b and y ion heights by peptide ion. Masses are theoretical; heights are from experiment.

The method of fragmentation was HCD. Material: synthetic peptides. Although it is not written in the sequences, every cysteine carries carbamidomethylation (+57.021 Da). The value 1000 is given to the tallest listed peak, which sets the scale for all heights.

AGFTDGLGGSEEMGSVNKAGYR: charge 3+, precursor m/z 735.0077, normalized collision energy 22
[129.066, 19] [b2]
[175.119, 14] [y1]
[276.134, 132] [b3]
[377.182, 117] [b4]
[476.254, 11] [y9^2]
[492.209, 124] [b5]
[541.774, 19] [y10^2]
[549.230, 41] [b6]
[606.296, 17] [y11^2]
[662.314, 124] [b7]
[670.817, 17] [y12^2]
[708.379, 13] [y6]
[714.333, 72] [y13^2]
[719.336, 41] [b8]
[742.844, 215] [y14^2]
[771.354, 1000] [y15^2]
[827.896, 144] [y16^2]
[856.407, 484] [y17^2]
[913.921, 478] [y18^2]
[964.444, 425] [y19^2]
[1037.979, 34] [y20^2]
[1066.489, 22] [y21^2]

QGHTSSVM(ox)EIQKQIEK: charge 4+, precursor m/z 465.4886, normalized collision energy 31
[147.113, 1000] [y1]
[276.155, 266] [y2]
[323.146, 57] [b3]
[389.239, 190] [y3]
[443.771, 176] [y7^2]
[448.219, 54] [b12^3]
[508.293, 303] [y8^2]
[517.298, 268] [y4]
[571.614, 67] [b15^3]
[581.810, 971] [y9^2]
[631.345, 108] [y10^2]
[645.393, 375] [y5]
[674.861, 156] [y11^2]
[718.377, 285] [y12^2]
[773.452, 498] [y6]
[886.536, 252] [y7]
[1015.578, 84] [y8]

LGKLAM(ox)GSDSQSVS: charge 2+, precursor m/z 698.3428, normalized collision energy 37
[106.050, 142] [y1]
[171.113, 271] [b2]
[205.118, 770] [y2]
[292.150, 60] [y3]
[299.208, 652] [b3]
[344.197, 38] [b7^2]
[387.713, 55] [b8^2]
[412.292, 1000] [b4]
[420.209, 29] [y4]
[445.226, 498] [b9^2]
[483.329, 850] [b5]
[488.742, 440] [b10^2]
[552.771, 141] [b11^2]
[596.287, 180] [b12^2]
[630.364, 666] [b6]
[687.386, 138] [b7]
[774.418, 246] [b8]
[889.445, 678] [b9]
[976.477, 412] [b10]
[1104.535, 151] [b11]
[1191.567, 183] [b12]

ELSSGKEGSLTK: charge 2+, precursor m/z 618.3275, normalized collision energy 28
[147.113, 236] [y1]
[243.134, 304] [b2]
[248.160, 264] [y2]
[330.166, 57] [b3]
[361.245, 38] [y3]
[381.721, 10] [y7^2]
[410.232, 46] [y8^2]
[417.198, 10] [b4]
[448.277, 30] [y4]
[453.748, 160] [y9^2]
[474.219, 10] [b5]
[494.751, 4] [b10^2]
[497.264, 1000] [y10^2]
[505.298, 152] [y5]
[553.806, 346] [y11^2]
[602.314, 23] [b6]
[634.341, 195] [y6]
[731.357, 36] [b7]
[762.436, 67] [y7]
[788.378, 9] [b8]
[819.457, 198] [y8]
[875.411, 17] [b9]
[906.489, 226] [y9]
[988.495, 49] [b10]
[993.521, 592] [y10]
[1089.542, 47] [b11]

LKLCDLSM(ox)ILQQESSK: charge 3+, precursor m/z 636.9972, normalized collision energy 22
[147.113, 23] [y1]
[234.145, 41] [y2]
[242.186, 36] [b2]
[321.177, 109] [y3]
[353.672, 26] [y6^2]
[410.214, 256] [y7^2]
[450.219, 104] [y4]
[466.756, 129] [y8^2]
[489.243, 296] [b8^2]
[515.301, 30] [b4]
[540.274, 160] [y9^2]
[545.785, 541] [b9^2]
[578.278, 341] [y5]
[583.790, 120] [y10^2]
[602.327, 252] [b10^2]
[630.328, 33] [b5]
[666.357, 150] [b11^2]
[697.845, 26] [y12^2]
[706.337, 1000] [y6]
[743.412, 91] [b6]
[794.907, 77] [b13^2]
[819.421, 631] [y7]
[830.444, 102] [b7]
[834.403, 87] [y14^2]
[932.505, 212] [y8]
[977.479, 362] [b8]
[1090.563, 313] [b9]
[1203.648, 76] [b10]

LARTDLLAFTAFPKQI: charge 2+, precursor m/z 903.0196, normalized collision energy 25
[260.160, 140] [y2]
[341.230, 16] [b3]
[388.255, 45] [y3]
[442.277, 10] [b4]
[485.308, 884] [y4]
[501.293, 33] [b9^2]
[551.816, 46] [b10^2]
[557.304, 103] [b5]
[587.335, 28] [b11^2]
[632.377, 166] [y5]
[660.869, 25] [b12^2]
[670.388, 29] [b6]
[703.414, 45] [y6]
[773.443, 51] [b14^2]
[783.472, 100] [b7]
[804.461, 94] [y7]
[810.959, 17] [y14^2]
[837.472, 758] [b15^2]
[846.478, 159] [y15^2]
[854.509, 114] [b8]
[951.530, 76] [y8]
[1001.578, 141] [b9]
[1022.567, 48] [y9]
[1102.625, 79] [b10]
[1135.651, 15] [y10]
[1173.663, 229] [b11]
[1248.735, 49] [y11]
[1320.731, 1000] [b12]
[1545.879, 81] [b14]

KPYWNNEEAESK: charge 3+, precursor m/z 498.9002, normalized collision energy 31
[147.113, 183] [y1]
[217.616, 31] [y4^2]
[226.155, 465] [b2]
[234.145, 889] [y2]
[288.152, 38] [b4^2]
[345.174, 447] [b5^2]
[363.187, 258] [y3]
[389.218, 409] [b3]
[402.195, 48] [b6^2]
[434.225, 1000] [y4]
[466.717, 39] [b7^2]
[563.267, 847] [y5]
[575.298, 218] [b4]
[689.341, 328] [b5]
[692.310, 292] [y6]
[803.383, 329] [b6]
[806.353, 101] [y7]
[932.426, 84] [b7]

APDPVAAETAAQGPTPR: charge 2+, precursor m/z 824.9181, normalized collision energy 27
[169.097, 144] [b2]
[175.119, 19] [y1]
[272.172, 110] [y2]
[284.124, 448] [b3]
[373.219, 12] [y3]
[381.177, 86] [b4]
[470.272, 94] [y4]
[480.245, 436] [b5]
[527.294, 420] [y5]
[551.282, 438] [b6]
[585.299, 9] [y12^2]
[622.320, 235] [b7]
[655.352, 192] [y6]
[683.360, 1000] [y14^2]
[726.389, 326] [y7]
[740.873, 52] [y15^2]
[751.362, 163] [b8]
[789.400, 246] [y16^2]
[797.426, 298] [y8]
[852.410, 69] [b9]
[898.474, 473] [y9]
[923.447, 79] [b10]
[994.484, 45] [b11]
[1027.517, 525] [y10]
[1098.554, 755] [y11]
[1122.543, 69] [b12]
[1169.591, 724] [y12]
[1179.564, 23] [b13]
[1268.659, 102] [y13]
[1276.617, 8] [b14]
[1365.712, 337] [y14]
[1377.664, 21] [b15]
[1480.739, 194] [y15]